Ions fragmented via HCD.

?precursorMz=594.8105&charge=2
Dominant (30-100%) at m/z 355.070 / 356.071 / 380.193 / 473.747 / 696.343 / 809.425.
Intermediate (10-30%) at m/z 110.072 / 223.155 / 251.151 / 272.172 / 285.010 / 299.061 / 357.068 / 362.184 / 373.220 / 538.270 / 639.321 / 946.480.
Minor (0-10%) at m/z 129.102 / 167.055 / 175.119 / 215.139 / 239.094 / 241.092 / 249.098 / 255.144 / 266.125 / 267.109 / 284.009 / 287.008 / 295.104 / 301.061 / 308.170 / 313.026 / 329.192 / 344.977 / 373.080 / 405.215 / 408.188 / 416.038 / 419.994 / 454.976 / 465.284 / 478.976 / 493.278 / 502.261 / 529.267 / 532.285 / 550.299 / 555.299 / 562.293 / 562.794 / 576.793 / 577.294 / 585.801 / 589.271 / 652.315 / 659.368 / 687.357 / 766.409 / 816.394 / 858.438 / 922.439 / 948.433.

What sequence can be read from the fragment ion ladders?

The 2+ precursor ion, m/z 594.8105, has neutral mass 1187.606 Da.

For the y series, read from the C-terminus and start from water plus a proton (19.018):
y1 175.119: +156.101 = R
y2 272.172: +97.053 = P
y3 373.220: +101.048 = T
y4 502.261: +129.041 = E
y5 639.321: +137.060 = H
y6 696.343: +57.022 = G
y7 809.425: +113.082 = L/I
y8 946.480: +137.055 = H
How far from the last y ion to MH+? 242.13 = possibly E + L/I, or K + N (order not shown)

b ladder from the N-terminus, baseline proton = 1.007:
b ion 380.193: +379.186 = residues left unassigned
b ion 493.278: +113.085 = L/I
b ion 550.299: +57.021 = G
b ion 687.357: +137.058 = H
b ion 816.394: +129.037 = E
Remaining mass between the last b ion and MH+ - H2O: 354.21 = residues left unassigned

Result: <gap 242.13>HLGHETPR, incomplete where a mass is shown. Read L as L or I.

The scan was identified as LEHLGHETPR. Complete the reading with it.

The gap of 242.13 is LE, calculated 242.127.
The peptide's calculated mass is 1187.605 Da.

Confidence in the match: 0.99
Annotated peaks: 110.072 (immonium H) | 175.119 (y1) | 215.139 (a2) | 223.155 (internal HL-CO) | 249.098 (internal EH-H2O) | 251.151 (internal HL) | 255.144 (y2-NH3) | 267.109 (internal EH) | 272.172 (y2) | 308.170 (internal HLG) | 362.184 (b3-H2O) | 373.220 (y3) | 380.193 (b3) | 405.215 (y7 2+) | 465.284 (a4) | 473.747 (y8 2+) | 493.278 (b4) | 502.261 (y4) | 529.267 (y9-H2O 2+) | 532.285 (b5-H2O) | 538.270 (y9 2+) | 550.299 (b5) | 585.801 (precursor-H2O 2+) | 639.321 (y5) | 687.357 (b6) | 696.343 (y6) | 809.425 (y7) | 816.394 (b7) | 946.480 (y8)